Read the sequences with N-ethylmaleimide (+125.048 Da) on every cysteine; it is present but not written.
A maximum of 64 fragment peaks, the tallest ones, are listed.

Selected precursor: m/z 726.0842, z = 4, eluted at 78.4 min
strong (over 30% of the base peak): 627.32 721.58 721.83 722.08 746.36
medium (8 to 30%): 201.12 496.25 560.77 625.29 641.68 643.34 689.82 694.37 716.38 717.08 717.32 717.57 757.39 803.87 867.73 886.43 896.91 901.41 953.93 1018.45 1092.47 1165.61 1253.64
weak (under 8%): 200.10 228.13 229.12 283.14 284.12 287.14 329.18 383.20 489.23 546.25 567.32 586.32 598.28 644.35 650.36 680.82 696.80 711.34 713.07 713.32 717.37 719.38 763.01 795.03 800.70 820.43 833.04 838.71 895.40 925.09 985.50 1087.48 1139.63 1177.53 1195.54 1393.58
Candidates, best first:
  QATSNLNHENWDLEEEPEERGTFR - 99%
Calculated mass: 2900.2961 Da | Error: +4.0 ppm | Share of listed intensity explained: 66% | Backbone bonds with an ion: 16 of 23 | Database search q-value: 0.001 | Measured neutral mass: 2900.308 Da
Explained peaks: y6++ 383.20, y8++ 496.25, y9++ 560.77, y10++ 625.29, y11++ 689.82, y12++ 746.36, y13++ 803.87, y14++ 896.91, y14+++ 598.28, y15++ 953.93, y16++ 1018.45, y18+++ 763.01, y19+++ 800.70, y20+++ 838.71, y21+++ 867.73, y22+++ 901.41, y23+++ 925.09, b2 200.10, y11-H2O++ 680.82, b3-H2O 283.14, b3-NH3 284.12, b7-H2O 711.34, b9-H2O++ 489.23, b10-NH3 1092.47, b10-H2O++ 546.25, b12-NH3 1393.58, b12-H2O++ 696.80, precursor-H2O++++ 721.58, precursor-NH3++++ 721.83, internal DL-CO 201.12, internal NL 228.13, internal DL 229.12, precursor-NH3++++ 13C 722.08

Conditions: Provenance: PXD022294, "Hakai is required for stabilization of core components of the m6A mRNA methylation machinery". Sample from Drosophila melanogaster. Conditions of this sample: strain: S2R+; material: cells; silac mix: Hakai knockdown (heavy) vs lacZ control knockdown (light), forward. The enzyme used for digestion was trypsin. Spectra from Q Exactive Plus, fragmentation method HCD.